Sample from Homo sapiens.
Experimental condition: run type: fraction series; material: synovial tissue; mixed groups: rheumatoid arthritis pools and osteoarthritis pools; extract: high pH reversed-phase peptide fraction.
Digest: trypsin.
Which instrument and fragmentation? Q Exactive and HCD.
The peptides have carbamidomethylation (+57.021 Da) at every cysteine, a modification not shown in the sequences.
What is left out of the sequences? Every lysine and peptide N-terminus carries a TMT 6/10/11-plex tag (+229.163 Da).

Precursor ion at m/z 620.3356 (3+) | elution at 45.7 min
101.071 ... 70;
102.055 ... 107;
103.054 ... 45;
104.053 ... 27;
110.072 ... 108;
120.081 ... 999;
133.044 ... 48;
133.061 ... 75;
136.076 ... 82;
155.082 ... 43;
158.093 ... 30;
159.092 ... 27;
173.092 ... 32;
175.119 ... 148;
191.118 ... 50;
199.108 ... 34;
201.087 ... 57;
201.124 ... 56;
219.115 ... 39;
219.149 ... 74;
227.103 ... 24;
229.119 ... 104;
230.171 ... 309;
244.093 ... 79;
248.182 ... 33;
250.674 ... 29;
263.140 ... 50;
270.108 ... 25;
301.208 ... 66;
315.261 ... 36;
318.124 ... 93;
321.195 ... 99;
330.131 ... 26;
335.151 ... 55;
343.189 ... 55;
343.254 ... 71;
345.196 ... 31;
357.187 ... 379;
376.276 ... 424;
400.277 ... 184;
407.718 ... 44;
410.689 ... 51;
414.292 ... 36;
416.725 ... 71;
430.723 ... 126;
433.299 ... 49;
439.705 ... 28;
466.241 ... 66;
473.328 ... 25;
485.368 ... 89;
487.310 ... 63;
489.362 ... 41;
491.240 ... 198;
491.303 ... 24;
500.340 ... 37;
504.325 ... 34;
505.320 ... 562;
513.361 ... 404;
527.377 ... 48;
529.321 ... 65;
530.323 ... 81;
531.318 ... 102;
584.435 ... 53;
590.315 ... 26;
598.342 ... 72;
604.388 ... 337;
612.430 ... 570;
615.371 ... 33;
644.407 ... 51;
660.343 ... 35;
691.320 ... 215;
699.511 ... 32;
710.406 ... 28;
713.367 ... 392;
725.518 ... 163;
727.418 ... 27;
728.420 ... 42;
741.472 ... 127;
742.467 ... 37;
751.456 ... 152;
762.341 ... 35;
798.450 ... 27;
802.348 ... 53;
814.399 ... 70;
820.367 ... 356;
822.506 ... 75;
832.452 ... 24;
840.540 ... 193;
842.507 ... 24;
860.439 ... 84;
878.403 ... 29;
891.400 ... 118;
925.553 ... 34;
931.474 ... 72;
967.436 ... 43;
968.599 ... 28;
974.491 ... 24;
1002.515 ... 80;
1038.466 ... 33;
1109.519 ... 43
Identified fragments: 175.12 [y1], 335.15 [y2], 491.24 [y4], 691.32 [y6], 820.37 [y7], 410.69 [y7^2+], 891.40 [y8], 343.25 [b1], 400.28 [b2], 513.36 [b3], 612.43 [b4], 725.52 [b5], 840.54 [b6], 968.60 [b7], 158.09 [y1-NH3], 318.12 [y2-NH3], 802.35 [y7-H2O], 315.26 [a1], 485.37 [a3], 584.44 [a4], 330.13 [int. EAE], 101.07 [Q immonium], 102.06 [E immonium], 133.04 [C(cam) immonium], 230.17 [tag ion]
Possible identities: {"LGLVLDQAEAEGVCR": "confident"}
Modified residues: only the fixed ones
Formula: C76[13C]4H136N21[15N]O26S
Theoretical neutral mass: 1857.9821 Da
Backbone bonds with an ion: 12 of 14
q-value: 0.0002
Protein match: Calcyphosin (CAPS, Q13938)
Location: 139-153
Measured neutral mass: 1857.985 Da
Order not shown by the fragments: A10-E11, G12-V13